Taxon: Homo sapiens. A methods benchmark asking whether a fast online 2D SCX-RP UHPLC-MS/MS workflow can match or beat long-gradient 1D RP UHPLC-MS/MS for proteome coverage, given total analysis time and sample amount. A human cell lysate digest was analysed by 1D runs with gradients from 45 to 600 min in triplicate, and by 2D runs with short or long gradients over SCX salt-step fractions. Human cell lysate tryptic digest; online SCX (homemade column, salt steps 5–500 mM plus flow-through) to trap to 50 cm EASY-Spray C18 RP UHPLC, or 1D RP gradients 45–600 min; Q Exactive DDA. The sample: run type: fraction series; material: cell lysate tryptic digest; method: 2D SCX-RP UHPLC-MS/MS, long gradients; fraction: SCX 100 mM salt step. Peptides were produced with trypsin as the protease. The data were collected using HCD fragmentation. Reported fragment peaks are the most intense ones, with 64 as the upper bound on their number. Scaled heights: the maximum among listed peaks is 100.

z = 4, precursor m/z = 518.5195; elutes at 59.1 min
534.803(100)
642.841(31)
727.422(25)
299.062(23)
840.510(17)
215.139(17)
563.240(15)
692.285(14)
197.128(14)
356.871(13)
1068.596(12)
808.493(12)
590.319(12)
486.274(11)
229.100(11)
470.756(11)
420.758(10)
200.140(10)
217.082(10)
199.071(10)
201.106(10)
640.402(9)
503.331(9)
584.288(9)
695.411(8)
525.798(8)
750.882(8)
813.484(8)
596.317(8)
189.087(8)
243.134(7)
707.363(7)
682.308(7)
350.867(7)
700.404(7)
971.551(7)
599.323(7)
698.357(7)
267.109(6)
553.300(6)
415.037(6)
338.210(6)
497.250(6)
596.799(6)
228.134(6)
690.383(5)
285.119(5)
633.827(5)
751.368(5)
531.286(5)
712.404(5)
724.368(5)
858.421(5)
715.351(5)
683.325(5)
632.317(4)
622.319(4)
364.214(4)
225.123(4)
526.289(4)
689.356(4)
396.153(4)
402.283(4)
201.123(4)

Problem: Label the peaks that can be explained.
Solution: int. TS = 189.087, int. SE-H2O = 199.071, int. PM-CO = 201.106, int. LS = 201.123, a2 = 215.139, int. SE = 217.082, b2-H2O = 225.123, int. IGG = 228.134, int. PM = 229.100, b2 = 243.134, b3-H2O = 338.210, y9 3+ = 356.871, y6 2+ = 364.214, y3 = 402.283, y7 2+ = 420.758, y8 2+ = 486.274, y4 = 503.331, y9-H2O 2+ = 525.798, y9-NH3 2+ = 526.289, y9 2+ = 534.803, b6-H2O = 553.300, y10-H2O 2+ = 590.319, y10 2+ = 599.323, y11-H2O 2+ = 633.827, y11 2+ = 642.841, y12-H2O 2+ = 698.357, y12 2+ = 707.363, y6 = 727.422, y13 2+ = 750.882, y7 = 840.510, y16 2+ = 858.421, y8 = 971.551, y9 = 1068.596

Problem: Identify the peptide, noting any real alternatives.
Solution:
  EIIGGTSESEPMLSHTVRK [99%]

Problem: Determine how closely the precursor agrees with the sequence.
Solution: The deviation from the calculated m/z of 518.5177 is +3.5 ppm.

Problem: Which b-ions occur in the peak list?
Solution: b2.

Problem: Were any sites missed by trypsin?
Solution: 1 missed, following R18.